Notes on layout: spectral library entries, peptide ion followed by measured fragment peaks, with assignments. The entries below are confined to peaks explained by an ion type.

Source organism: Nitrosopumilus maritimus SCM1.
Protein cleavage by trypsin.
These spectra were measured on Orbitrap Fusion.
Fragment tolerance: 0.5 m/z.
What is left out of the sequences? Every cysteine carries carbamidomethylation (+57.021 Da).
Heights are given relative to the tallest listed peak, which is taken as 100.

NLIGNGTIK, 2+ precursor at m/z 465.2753
129.16,72% "y1-H2O"
147.18,13% "y1"
200.15,100% "a2"
228.18,29% "b2"
242.20,7% "y2-H2O"
260.24,8% "y2"
341.25,11% "b3"
408.28,9% "y8 2+"
589.36,64% "y6"
590.39,20% "y6 iso1"
684.42,11% "y7-H2O"
685.38,19% "y7-NH3"
702.48,86% "y7"
703.42,38% "y7 iso1"
815.49,10% "y8"
How sure: 0.99

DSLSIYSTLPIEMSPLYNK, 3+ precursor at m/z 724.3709
147.13,17% "y1"
203.04,16% "b2"
261.16,22% "y2"
298.17,27% "b3-H2O"
316.17,22% "b3"
385.18,54% "b4-H2O"
386.23,14% "b4-H2O iso1"
403.24,20% "b4"
424.29,26% "y3"
498.32,37% "b5-H2O"
516.23,17% "b5"
634.38,68% "y5"
635.41,24% "y5 iso1"
679.38,11% "b6"
721.41,38% "y6"
852.47,24% "y7"
853.46,16% "y7 iso1"
865.45,11% "b16-H2O 2+"
962.52,12% "b9-H2O"
981.52,59% "y8"
982.54,31% "y8 iso1"
1094.58,20% "y9"
1191.68,100% "y10"
1192.68,67% "y10 iso1"
How sure: 0.99

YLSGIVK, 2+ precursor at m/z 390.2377
129.19,48% "y1-H2O"
147.13,52% "y1"
228.24,8% "y2-H2O"
229.19,15% "y2-NH3"
246.25,55% "y2"
249.18,91% "a2"
277.21,10% "b2"
341.26,14% "y3-H2O"
359.26,8% "y3"
416.33,9% "y4"
503.37,100% "y5"
504.37,24% "y5 iso1"
598.39,5% "y6-H2O"
616.45,38% "y6"
617.46,9% "y6 iso1"
How sure: 0.99

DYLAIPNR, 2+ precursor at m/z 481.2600
136.17,9% "Imm-Y"
157.21,4% "y1-H2O"
175.22,10% "y1"
251.22,100% "a2"
272.28,3% "y2-NH3"
279.16,53% "b2"
289.26,1% "y2"
368.29,3% "y3-H2O"
369.26,17% "y3-NH3"
370.22,3% "y3-NH3 iso1"
374.23,3% "b3-H2O"
386.30,64% "y3"
387.31,12% "y3 iso1"
392.22,26% "b3"
393.25,5% "b3 iso1"
463.31,9% "b4"
464.27,3% "b4 iso1"
499.38,37% "y4"
500.38,9% "y4 iso1"
570.39,96% "y5"
571.38,28% "y5 iso1"
683.48,58% "y6"
684.48,22% "y6 iso1"
How sure: 0.99

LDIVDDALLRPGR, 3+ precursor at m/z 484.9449
157.16,9% "y1-H2O"
175.14,6% "y1"
201.21,88% "a2"
229.17,41% "b2"
329.28,15% "y3"
342.27,7% "b3"
391.88,53% "y7 2+"
449.35,66% "y8 2+"
468.30,6% "y4-NH3"
506.87,64% "y9 2+"
556.40,100% "b5 or y10 2+"
581.40,10% "y5-NH3"
611.49,4% "b11 2+"
612.89,98% "y11 2+"
670.42,69% "y12 2+"
897.52,8% "y8"
995.59,9% "y9-NH3"
996.60,4% "y9-NH3 iso1"
1012.60,4% "y9"
How sure: 0.99